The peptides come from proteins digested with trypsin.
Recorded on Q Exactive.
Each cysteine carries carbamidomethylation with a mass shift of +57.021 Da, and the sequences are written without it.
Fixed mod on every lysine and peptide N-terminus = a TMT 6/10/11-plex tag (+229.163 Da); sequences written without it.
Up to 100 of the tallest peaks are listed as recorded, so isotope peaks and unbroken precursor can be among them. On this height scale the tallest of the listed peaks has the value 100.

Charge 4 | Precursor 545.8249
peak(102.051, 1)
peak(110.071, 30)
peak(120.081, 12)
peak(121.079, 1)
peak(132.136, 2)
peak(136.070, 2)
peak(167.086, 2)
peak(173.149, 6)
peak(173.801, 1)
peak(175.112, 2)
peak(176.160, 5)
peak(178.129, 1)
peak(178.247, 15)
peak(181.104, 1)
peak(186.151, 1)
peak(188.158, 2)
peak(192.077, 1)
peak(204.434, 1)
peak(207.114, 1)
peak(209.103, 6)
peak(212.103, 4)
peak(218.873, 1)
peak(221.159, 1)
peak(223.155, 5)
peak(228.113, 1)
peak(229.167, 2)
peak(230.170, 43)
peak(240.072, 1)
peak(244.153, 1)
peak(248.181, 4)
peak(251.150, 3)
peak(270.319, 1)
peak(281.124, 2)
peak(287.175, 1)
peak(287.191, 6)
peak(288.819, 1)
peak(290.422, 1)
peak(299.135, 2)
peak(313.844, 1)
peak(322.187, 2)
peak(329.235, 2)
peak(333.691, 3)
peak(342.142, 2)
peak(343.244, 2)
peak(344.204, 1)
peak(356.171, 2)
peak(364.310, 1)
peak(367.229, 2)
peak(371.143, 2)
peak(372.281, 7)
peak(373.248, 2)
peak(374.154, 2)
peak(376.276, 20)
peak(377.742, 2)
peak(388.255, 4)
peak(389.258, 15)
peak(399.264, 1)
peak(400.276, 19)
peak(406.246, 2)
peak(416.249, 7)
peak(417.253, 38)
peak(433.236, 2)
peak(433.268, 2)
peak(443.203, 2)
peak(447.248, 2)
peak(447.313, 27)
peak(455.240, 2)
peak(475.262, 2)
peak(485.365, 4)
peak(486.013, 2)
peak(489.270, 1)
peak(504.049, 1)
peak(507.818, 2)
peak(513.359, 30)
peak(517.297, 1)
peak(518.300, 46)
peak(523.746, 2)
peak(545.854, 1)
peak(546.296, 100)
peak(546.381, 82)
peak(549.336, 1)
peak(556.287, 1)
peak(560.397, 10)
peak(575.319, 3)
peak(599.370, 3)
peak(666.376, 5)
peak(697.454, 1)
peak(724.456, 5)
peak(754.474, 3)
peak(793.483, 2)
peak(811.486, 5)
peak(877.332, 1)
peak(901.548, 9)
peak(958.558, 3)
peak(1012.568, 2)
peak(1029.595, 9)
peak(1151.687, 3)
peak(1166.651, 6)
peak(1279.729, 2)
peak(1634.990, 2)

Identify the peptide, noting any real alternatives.
GIIPNSFAHIFGHIAK - firm

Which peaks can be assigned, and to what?
230.170 [intact tag] | 110.071 [H immonium] | 513.359 [b3+] | 447.313 [y2+] | 376.276 [y1+] | 400.276 [b2+] | 120.081 [F immonium] | 560.397 [y3+] | 901.548 [y6+] | 1029.595 [b8+] | 372.281 [a2+] | 287.191 [b1+] | 209.103 [int(AH)] | 1166.651 [b9+] | 223.155 [int(HI-CO)] | 811.486 [b6+] | 724.456 [b5+] | 485.365 [a3+] | 212.103 [int(PN)] | 754.474 [y5+] | 251.150 [int(HI)] | 1151.687 [y8+] | 575.319 [b9-NH3++] | 958.558 [b7+] | 1279.729 [b10+] | 322.187 [int(AHI)] | 793.483 [b6-H2O+] | 1012.568 [b8-NH3+] | 356.171 [int(FAH)] | 377.742 [y5++] | 443.203 [int(SFAH)] | 281.124 [int(PNS-H2O)] | 299.135 [int(PNS)] | 507.818 [y7++] | 455.240 [int(HIFG)] | 697.454 [y4+]

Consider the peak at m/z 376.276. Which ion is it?
Peak m/z 376.276 -> y1+: the last residue (K), charge 1+.

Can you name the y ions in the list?
y1, y2, y3, y4, y5, y6, y7 and y8.

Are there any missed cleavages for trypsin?
None were missed.

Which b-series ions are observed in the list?
b1, b2, b3, b5, b6, b7, b8, b9 and b10.